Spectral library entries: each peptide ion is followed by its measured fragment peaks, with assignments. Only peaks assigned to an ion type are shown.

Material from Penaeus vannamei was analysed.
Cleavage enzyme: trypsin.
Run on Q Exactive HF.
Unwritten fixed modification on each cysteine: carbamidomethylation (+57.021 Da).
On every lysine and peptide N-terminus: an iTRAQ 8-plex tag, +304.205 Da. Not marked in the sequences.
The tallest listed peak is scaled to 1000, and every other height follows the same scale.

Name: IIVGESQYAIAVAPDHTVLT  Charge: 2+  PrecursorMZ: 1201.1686
418.294: 1000 "b_1" | 531.378: 511 "b_2" | 630.446: 338 "b_3" | 305.209: 229 "whole tag" | 110.071: 227 "imm(H)" | 1265.706: 195 "b_9" | 550.261: 176 "internal-PDHTV" | 390.298: 151 "a_1"
663.347: 145 "internal-PDHTVL" | 816.511: 142 "b_5" | 1031.599: 138 "b_7" | 782.403: 136 "y_7" | 350.146: 126 "internal-PDH" | 451.195: 125 "internal-PDHT" | 1378.791: 122 "b_10" | 1449.822: 117 "b_11"
136.076: 116 "imm(Y)" | 1194.659: 115 "b_8" | 853.445: 112 "y_8" | 1548.892: 100 "b_12" | 1013.578: 85 "b_7-H2O" | 687.461: 72 "b_4" | 503.378: 71 "a_2" | 1619.925: 69 "b_13"
239.114: 68 "internal-HT" | 570.323: 65 "y_5" | 764.389: 59 "y_7-H2O" | 1035.550: 56 "b_17^2" | 903.534: 52 "b_6" | 1026.546: 48 "b_17-H2O^2" | 1023.535: 46 "y_10"
How sure: 0.99

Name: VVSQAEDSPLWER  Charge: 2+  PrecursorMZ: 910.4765
404.275: 1000 "b_1" | 787.411: 481 "y_6" | 175.119: 445 "y_1" | 1416.679: 283 "y_12" | 503.345: 235 "b_2" | 1317.615: 219 "y_11" | 159.091: 192 "imm(W)" | 376.287: 156 "a_1"
1033.542: 124 "b_7" | 902.452: 102 "y_7" | 1102.524: 95 "y_9" | 700.377: 86 "y_5" | 102.055: 66 "imm(E)" | 1120.578: 65 "b_8"
How sure: 0.99

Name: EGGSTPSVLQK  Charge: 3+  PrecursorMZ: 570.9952
451.312: 1000 "y_1" | 579.370: 624 "y_2" | 562.345: 596 "y_2-NH3" | 902.445: 285 "b_7-H2O" | 736.372: 266 "b_5" | 692.457: 195 "y_3" | 561.360: 185 "y_2-H2O" | 718.360: 147 "b_5-H2O"
920.458: 138 "b_7" | 635.326: 121 "b_4" | 434.248: 101 "b_1" | 290.188: 89 "y_2^2" | 548.294: 88 "b_3" | 1019.517: 87 "b_8" | 617.313: 77 "b_4-H2O" | 266.149: 71 "internal-PSV-H2O"
284.159: 55 "internal-PSV" | 708.375: 51 "a_5" | 991.523: 44 "a_8"
How sure: 0.99